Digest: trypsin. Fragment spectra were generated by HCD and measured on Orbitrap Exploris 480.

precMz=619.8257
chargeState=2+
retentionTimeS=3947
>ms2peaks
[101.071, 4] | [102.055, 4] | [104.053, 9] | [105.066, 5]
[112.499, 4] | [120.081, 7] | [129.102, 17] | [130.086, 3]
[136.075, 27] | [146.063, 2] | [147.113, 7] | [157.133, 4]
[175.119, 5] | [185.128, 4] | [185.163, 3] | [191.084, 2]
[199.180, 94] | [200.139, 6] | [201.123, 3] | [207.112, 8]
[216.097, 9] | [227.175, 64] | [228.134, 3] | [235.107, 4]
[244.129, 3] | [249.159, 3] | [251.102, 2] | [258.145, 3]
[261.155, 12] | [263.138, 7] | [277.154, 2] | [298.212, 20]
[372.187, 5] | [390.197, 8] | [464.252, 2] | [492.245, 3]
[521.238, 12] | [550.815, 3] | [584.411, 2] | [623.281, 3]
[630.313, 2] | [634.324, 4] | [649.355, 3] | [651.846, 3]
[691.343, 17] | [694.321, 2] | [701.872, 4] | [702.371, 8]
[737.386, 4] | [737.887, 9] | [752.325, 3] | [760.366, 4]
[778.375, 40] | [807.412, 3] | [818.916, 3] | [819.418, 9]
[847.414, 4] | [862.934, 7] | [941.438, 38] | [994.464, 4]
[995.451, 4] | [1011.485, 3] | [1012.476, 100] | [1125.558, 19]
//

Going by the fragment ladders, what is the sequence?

The uncharged mass of the precursor at m/z 619.8257 (2+) is 1237.637 Da.

y ladder as read from the C-terminus, with water plus a proton (19.018) as the base:
y1 147.113: +128.095 = K
y2 261.155: +114.042 = N
y3 390.197: +129.042 = E
y4 521.238: +131.041 = M
y5 634.324: +113.086 = L/I
y6 691.343: +57.019 = G
y7 778.375: +87.032 = S
y8 941.438: +163.063 = Y
y9 1012.476: +71.038 = A
y10 1125.558: +113.082 = L/I
MH+ - last y ion: 113.09 = L/I

b ions, from the N-terminus, starting at a proton (1.007):
b2 227.175: +226.168 = possibly L/I + L/I
b3 298.212: +71.037 = A

The peptide assignment is ILAYSGLMENK, for which the calculated mass is 1237.638 Da. These steps cannot tell L from I.

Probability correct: 99%
Peak assignments:
102.055,Imm-E
104.053,Imm-M
129.102,y1-H2O
130.086,y1-NH3
136.075,Imm-Y
147.113,y1
157.133,internal-LA-CO
185.128,internal-LA
199.180,a2
207.112,internal-AY-CO
227.175,b2
235.107,internal-AY
244.129,y2-NH3
251.102,internal-YS
258.145,internal-SGL
261.155,y2
298.212,b3
372.187,y3-H2O
390.197,y3
521.238,y4
634.324,y5
691.343,y6
760.366,y7-H2O
778.375,y7
941.438,y8
994.464,y9-H2O
995.451,y9-NH3
1012.476,y9
1125.558,y10